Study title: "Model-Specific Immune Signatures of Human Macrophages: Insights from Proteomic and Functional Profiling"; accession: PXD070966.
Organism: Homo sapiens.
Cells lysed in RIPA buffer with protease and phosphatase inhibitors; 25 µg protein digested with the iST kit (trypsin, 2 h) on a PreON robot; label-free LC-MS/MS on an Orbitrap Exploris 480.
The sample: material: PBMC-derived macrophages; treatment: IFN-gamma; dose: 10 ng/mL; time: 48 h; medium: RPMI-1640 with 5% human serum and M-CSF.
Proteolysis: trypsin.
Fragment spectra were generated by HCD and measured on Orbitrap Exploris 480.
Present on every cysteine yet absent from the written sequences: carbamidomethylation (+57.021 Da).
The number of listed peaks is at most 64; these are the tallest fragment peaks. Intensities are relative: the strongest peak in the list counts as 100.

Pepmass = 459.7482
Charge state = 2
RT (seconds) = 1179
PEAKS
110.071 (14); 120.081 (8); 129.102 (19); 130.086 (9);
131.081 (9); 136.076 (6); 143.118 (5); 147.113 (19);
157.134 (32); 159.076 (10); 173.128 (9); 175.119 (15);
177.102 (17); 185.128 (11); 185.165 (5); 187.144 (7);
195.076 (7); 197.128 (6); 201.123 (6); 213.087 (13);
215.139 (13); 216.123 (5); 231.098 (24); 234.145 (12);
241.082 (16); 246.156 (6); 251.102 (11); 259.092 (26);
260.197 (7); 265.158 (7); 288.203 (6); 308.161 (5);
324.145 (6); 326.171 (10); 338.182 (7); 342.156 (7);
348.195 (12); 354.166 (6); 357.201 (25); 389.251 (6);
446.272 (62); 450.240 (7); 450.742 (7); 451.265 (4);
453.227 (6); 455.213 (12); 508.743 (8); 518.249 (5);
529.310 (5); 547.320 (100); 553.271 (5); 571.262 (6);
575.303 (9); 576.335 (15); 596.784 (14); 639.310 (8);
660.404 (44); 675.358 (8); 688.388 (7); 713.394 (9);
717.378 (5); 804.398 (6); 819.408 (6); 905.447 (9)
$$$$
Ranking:
- EEITGTLR (almost certain, 99%)
Chemical formula: C38H67N11O15 | Theoretical neutral mass: 917.4818 Da | Precursor mass error: +0.0 ppm | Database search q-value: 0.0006 | Organism: Homo sapiens | Order taken from the database: none
Marked peaks: 131.081 internal-TG-CO, 159.076 internal-TG, 175.119 y1, 187.144 internal-IT-CO, 197.128 internal-IT-H2O, 215.139 internal-IT, 231.098 a2, 241.082 b2-H2O, 259.092 b2, 265.158 y5-H2O(2+), 288.203 y2, 354.166 b3-H2O, 389.251 y3, 446.272 y4, 450.742 precursor-H2O(2+), 455.213 b4-H2O, 529.310 y5-H2O, 547.320 y5, 660.404 y6
Likely also present: ALSAETESHIYR, charge 3, m/z 459.57; its peaks: 185.128 b2, 338.182 y2, 451.265 y3, 675.358 y5, 804.398 y6, 905.447 y7